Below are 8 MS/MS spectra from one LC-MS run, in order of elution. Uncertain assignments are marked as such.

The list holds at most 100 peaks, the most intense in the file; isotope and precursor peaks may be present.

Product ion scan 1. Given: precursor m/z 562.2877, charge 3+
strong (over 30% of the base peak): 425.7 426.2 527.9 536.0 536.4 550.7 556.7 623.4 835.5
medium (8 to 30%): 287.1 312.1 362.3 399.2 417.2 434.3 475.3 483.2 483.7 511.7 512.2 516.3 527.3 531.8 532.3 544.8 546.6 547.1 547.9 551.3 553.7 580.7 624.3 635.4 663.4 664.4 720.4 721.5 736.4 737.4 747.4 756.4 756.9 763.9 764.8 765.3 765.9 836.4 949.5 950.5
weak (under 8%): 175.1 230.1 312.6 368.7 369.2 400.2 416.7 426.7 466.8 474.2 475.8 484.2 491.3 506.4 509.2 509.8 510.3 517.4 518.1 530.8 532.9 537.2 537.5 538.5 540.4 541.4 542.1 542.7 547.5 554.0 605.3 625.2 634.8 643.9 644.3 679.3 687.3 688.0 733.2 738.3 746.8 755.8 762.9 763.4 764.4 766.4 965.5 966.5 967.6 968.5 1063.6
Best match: [+304.2071]-GPGFGN[+0.9840]NISHSHR (0.95)
Modifications: a TMTpro tag on the N-terminus and deamidation on N6
Monoisotopic mass: 1683.8402 Da
Matched intensity: 43%
Peak assignments: 175.1: y1+ +R; 399.2: y3+ +SH; 536.4: y4+ +H; 623.4: y5+ +S; 736.4: y6+ +I; 368.7: y6++; 425.7: y7++ +N; 965.5: y8+ +N[+0.9840]; 483.2: y8++; 512.2: y9++ +G; 362.3: b1+ +[+304.2071]-G; 516.3: b3+ +PG; 663.4: b4+ +F; 720.4: b5+ +G; 835.5: b6+ +N[+0.9840]; 949.5: b7+ +N; 475.3: b7++; 531.8: b8++ +I; 643.9: b10++ +SH; 756.4: b12++ +SH; 312.1: y2+ or y5++; 556.7: p-H2O+++; 400.2: y3+ iso1; 517.4: b3+ iso1; 664.4: b4+ iso1; 836.4: b6+ iso1

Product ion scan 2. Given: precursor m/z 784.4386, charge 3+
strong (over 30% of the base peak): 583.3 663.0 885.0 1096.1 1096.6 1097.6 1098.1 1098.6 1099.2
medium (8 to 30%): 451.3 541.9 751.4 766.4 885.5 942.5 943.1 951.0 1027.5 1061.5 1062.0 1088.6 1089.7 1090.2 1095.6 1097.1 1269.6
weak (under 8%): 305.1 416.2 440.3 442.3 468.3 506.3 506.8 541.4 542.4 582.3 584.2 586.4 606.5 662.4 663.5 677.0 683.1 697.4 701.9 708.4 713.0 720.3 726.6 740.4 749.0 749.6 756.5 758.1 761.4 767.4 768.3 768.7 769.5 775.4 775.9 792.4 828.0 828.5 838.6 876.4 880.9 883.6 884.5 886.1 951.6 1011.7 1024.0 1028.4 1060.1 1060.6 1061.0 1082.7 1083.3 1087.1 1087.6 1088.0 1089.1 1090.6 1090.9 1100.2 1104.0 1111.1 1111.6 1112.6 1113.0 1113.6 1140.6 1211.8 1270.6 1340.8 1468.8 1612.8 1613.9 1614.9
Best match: [+304.2071]-YN[+0.9840]NASGDIEAQK[+304.2071]K[+304.2071] (0.70); or [+304.2071]-YNN[+0.9840]ASGDIEAQK[+304.2071]K[+304.2071] (0.30)
The fragments leave the site open.
Peak assignments for the first candidate: 451.3: y1+ +K[+304.2071]; 883.6: y2+ +K[+304.2071]; 1011.7: y3+ +Q; 1082.7: y4+ +A; 541.9: y4++; 1211.8: y5+ +E; 663.0: y6++ +I; 749.0: y8++ +GD; 828.0: y10++ +AS; 885.0: y11++ +N; 468.3: b1+ +[+304.2071]-Y; 583.3: b2+ +N[+0.9840]; 697.4: b3+ +N; 1027.5: b7+; 1140.6: b8+ +I; 1269.6: b9+ +E; 1340.8: b10+ +A; 1468.8: b11+ +Q; 951.0: b12++ +K[+304.2071]; 751.4: b4-NH3+; 440.3: a1+; 584.2: b2+ iso1; 884.5: y2+ iso1; 1028.4: b7+ iso1; 1270.6: b9+ iso1

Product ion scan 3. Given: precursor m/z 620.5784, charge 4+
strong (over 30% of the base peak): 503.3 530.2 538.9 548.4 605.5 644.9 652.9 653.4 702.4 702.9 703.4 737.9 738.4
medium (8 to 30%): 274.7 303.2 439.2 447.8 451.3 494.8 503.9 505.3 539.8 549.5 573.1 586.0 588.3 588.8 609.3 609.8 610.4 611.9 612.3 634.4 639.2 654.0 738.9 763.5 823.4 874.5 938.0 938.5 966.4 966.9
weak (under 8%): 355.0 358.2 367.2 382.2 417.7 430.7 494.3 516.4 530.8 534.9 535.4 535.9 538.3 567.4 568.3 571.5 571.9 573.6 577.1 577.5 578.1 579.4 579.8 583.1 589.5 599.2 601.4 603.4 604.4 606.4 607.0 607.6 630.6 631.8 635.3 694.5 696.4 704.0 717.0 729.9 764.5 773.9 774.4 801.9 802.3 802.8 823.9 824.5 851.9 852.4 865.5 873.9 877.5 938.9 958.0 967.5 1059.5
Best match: [+304.2071]-SLEENQAVSFDVTQGPK[+304.2071], carrying a sodium ion in place of a proton (+21.982 Da) at an undetermined site (0.90)
Peak assignments: 451.3: y1+ +K[+304.2071]; 548.4: y2+ +P; 274.7: y2++; 605.5: y3+ +G; 609.3: y8++; 652.9: y9++ +S; 702.4: y10++ +V; 737.9: y11++ +A; 505.3: b2+ +[+304.2071]-SL; 634.4: b3+ +E; 763.5: b4+ +E; 877.5: b5+ +N; 588.8: b8++ +QAV; 823.4: b12++; 938.0: b14++ +TQ; 966.9: b15++ +G; 549.5: y2+ iso1; 635.3: b3+ iso1; 764.5: b4+ iso1

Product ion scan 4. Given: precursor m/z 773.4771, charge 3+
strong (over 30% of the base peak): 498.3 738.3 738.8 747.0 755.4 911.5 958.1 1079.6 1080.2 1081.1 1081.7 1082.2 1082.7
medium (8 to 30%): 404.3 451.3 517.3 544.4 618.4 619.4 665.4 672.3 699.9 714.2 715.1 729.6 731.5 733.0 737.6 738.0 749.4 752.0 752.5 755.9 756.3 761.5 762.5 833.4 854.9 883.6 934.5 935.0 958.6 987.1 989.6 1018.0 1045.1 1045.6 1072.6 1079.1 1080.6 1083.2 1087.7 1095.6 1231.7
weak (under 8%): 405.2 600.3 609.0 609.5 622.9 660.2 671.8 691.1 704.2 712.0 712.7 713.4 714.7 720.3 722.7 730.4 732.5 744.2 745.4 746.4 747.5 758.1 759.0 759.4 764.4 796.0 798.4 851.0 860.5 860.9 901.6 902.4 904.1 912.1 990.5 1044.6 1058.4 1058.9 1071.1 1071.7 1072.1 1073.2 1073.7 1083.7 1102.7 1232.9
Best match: [+304.2071]-VLTIEELEGFK[+304.2071]K[+304.2071] (0.90)
Modifications: a TMTpro tag on the N-terminus, a TMTpro tag on K11 and a TMTpro tag on K12
Monoisotopic mass: 2317.4079 Da
Matched intensity: 17%
Peak assignments: 451.3: y1+ +K[+304.2071]; 883.6: y2+ +K[+304.2071]; 1087.7: y4+ +GF; 544.4: y4++; 665.4: y6++ +LE; 851.0: y9++ +IEE; 901.6: y10++ +T; 958.1: y11++ +L; 404.3: b1+ +[+304.2071]-V; 517.3: b2+ +L; 618.4: b3+ +T; 731.5: b4+ +I; 860.5: b5+ +E; 989.6: b6+ +E; 1102.7: b7+ +L; 1231.7: b8+ +E; 934.5: b11++ +GFK[+304.2071]; 990.5: b6+ iso1; 1232.9: b8+ iso1

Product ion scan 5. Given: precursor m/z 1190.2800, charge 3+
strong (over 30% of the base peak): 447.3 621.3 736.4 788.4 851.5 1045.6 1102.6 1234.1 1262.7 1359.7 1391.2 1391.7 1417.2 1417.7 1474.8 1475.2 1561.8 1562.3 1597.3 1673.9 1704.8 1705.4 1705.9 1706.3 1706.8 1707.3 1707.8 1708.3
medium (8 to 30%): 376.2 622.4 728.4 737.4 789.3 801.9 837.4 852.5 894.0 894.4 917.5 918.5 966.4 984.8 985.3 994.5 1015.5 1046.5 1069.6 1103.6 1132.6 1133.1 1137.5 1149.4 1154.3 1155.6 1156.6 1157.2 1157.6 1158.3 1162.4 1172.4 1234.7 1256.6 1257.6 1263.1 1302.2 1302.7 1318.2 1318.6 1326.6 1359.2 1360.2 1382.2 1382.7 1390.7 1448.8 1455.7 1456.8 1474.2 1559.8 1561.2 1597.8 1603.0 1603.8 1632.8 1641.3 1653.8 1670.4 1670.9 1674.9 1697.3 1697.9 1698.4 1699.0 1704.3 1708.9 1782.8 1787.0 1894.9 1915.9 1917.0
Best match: [+304.2071]-AAPEDEQ[+0.9840]GPGPWIEIAFGK[+304.2071]DDDAVYLR (0.85); or something unlisted (0.15)
Modifications: a TMTpro tag on the N-terminus, deamidation on Q7 and a TMTpro tag on K19
Monoisotopic mass: 3567.8019 Da
Matched intensity: 42%
Peak assignments: 621.3: y5+; 736.4: y6+ +D; 851.5: y7+ +D; 966.4: y8+ +D; 1455.7: y10+ +GK[+304.2071]; 728.4: y10++; 1603.0: y11+ +F; 1673.9: y12+ +A; 837.4: y12++; 1787.0: y13+ +I; 894.0: y13++; 1915.9: y14+ +E; 1015.5: y15++ +I; 1234.1: y19++; 1262.7: y20++ +G; 1391.2: y22++ +EQ[+0.9840]; 1448.8: y23++ +D; 1561.8: y25++ +PE; 1597.3: y26++ +A; 376.2: b1+ +[+304.2071]-A; 447.3: b2+ +A; 788.4: b5+ +PED; 917.5: b6+ +E; 1653.8: b13+; 1782.8: b14+ +E; 1302.2: b19++; 1359.7: b20++ +D; 1417.2: b21++ +D; 1474.8: b22++ +D; 1559.8: b24++ +AV; 1641.3: b25++ +Y; 1697.9: b26++ +L; 1382.2: y22-H2O++; 1326.6: y21++ or a11+; 622.4: y5+ iso1; 737.4: y6+ iso1; 789.3: b5+ iso1; 852.5: y7+ iso1; 918.5: b6+ iso1; 1674.9: y12+ iso1

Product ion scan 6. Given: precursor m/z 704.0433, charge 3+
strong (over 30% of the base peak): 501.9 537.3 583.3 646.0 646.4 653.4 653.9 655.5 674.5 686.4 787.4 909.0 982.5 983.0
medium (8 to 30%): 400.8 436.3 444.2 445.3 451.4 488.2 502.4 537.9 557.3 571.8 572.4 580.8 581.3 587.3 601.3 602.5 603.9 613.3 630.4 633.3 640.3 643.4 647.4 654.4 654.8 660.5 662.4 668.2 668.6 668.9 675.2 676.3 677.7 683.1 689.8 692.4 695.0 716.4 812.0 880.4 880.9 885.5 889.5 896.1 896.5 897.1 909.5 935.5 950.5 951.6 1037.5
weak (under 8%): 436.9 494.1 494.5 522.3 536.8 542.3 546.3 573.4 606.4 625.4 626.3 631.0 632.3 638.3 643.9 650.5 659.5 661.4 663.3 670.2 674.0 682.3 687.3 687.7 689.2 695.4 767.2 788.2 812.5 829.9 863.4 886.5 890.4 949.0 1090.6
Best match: [+304.2071]-LAIDTALASYADLHGFGA (0.90)
Modifications: a TMTpro tag on the N-terminus
Monoisotopic mass: 2109.1067 Da
Matched intensity: 26%
Peak assignments: 488.2: y5+; 601.3: y6+ +L; 716.4: y7+ +D; 787.4: y8+ +A; 950.5: y9+ +Y; 1037.5: y10+ +S; 889.5: b6+; 580.8: b9++ +LAS; 662.4: b10++ +Y; 880.4: b14++; 909.0: b15++ +G; 982.5: b16++ +F; 583.3: y6-H2O+; 653.4: b10-H2O++; 602.5: b3+ or y12-H2O++; 788.2: y8+ iso1; 890.4: b6+ iso1; 951.6: y9+ iso1

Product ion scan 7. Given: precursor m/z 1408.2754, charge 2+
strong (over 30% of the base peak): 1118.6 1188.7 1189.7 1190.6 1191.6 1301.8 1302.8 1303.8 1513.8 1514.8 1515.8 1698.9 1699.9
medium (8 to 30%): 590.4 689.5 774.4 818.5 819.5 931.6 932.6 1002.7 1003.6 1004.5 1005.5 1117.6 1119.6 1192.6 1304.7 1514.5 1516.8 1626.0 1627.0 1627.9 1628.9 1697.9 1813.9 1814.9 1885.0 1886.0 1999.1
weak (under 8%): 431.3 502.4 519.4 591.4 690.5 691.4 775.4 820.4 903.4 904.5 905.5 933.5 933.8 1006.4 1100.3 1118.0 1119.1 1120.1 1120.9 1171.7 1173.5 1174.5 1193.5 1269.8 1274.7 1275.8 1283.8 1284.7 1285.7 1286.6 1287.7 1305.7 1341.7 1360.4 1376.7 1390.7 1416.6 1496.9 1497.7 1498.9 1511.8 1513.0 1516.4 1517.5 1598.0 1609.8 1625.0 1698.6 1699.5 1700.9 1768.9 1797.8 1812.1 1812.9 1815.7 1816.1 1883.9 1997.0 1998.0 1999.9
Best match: [+304.2071]-TLAVELADALPLIWTEGQSAGAAGR selected as M+1 (0.98)
Modifications: a TMTpro tag on the N-terminus
Monoisotopic mass: 2813.5248 Da
Matched intensity: 37%
Peak assignments: 431.3: y5+; 502.4: y6+ +A; 774.4: y9+ +GQS; 903.4: y10+ +E; 1004.5: y11+ +T; 1190.6: y12+ +W; 1513.8: y15+ +PLI; 1627.0: y16+ +L; 1697.9: y17+ +A; 1812.9: y18+ +D; 1883.9: y19+ +A; 519.4: b2+ +[+304.2071]-TL; 590.4: b3+ +A; 689.5: b4+ +V; 818.5: b5+ +E; 931.6: b6+ +L; 1002.7: b7+ +A; 1117.6: b8+ +D; 1188.7: b9+ +A; 1301.8: b10+ +L; 1511.8: b12+ +PL; 1625.0: b13+ +I; 1496.9: y15-NH3+; 1283.8: b10-H2O+; 591.4: b3+ iso1; 690.5: b4+ iso1; 904.5: y10+ iso1; 1005.5: y11+ iso1; 1191.6: y12+ iso1; 1497.7: y15-NH3+ iso1; 1627.9: y16+ iso1

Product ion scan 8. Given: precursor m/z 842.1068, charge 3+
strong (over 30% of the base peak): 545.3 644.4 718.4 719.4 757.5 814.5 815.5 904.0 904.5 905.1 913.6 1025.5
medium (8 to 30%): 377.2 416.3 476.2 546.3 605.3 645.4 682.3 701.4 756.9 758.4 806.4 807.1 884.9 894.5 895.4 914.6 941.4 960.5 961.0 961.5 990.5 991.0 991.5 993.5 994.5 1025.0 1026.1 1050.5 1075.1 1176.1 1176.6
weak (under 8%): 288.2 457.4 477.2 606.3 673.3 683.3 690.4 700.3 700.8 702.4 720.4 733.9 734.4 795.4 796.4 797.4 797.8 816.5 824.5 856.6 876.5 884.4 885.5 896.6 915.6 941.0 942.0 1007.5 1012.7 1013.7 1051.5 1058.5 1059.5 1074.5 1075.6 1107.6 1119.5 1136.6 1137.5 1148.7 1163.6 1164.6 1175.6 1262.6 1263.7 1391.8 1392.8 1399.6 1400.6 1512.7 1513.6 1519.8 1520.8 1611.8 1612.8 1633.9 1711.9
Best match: NDFVELPENPEDLVVGLVEQLR (0.90)
Modifications: none
Monoisotopic mass: 2523.2857 Da
Matched intensity: 53%
Peak assignments: 288.2: y2+ +LR; 416.3: y3+ +Q; 545.3: y4+ +E; 644.4: y5+ +V; 757.5: y6+ +L; 814.5: y7+ +G; 913.6: y8+ +V; 457.4: y8++; 1012.7: y9+ +V; 733.9: y13++; 904.0: y16++ +PEN; 961.0: y17++ +L; 1025.5: y18++ +E; 1074.5: y19++ +V; 377.2: b3+ +NDF; 476.2: b4+ +V; 605.3: b5+ +E; 718.4: b6+ +L; 1058.5: b9+ +PEN; 1399.6: b12+ +PED; 1512.7: b13+ +L; 756.9: b13++; 1611.8: b14+ +V; 806.4: b14++; 941.4: b17++ +VGL; 990.5: b18++ +V; 1176.1: b21++ +EQL; 701.4: b6-NH3+; 690.4: a6+; 477.2: b4+ iso1; 546.3: y4+ iso1; 606.3: b5+ iso1; 645.4: y5+ iso1; 702.4: b6-NH3+ iso1; 719.4: b6+ iso1; 758.4: y6+ iso1; 914.6: y8+ iso1; 1400.6: b12+ iso1

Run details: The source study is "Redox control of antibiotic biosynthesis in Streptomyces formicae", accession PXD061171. Origin (species): Streptomyces formicae. The sample: material: whole-cell biomass; medium: SFM agar; time: 5 days growth. The peptides result from digestion with trypsin. Instrument = Orbitrap Eclipse; fragmentation = CID. Fragments were measured at unit resolution, so match them within 0.5 m/z.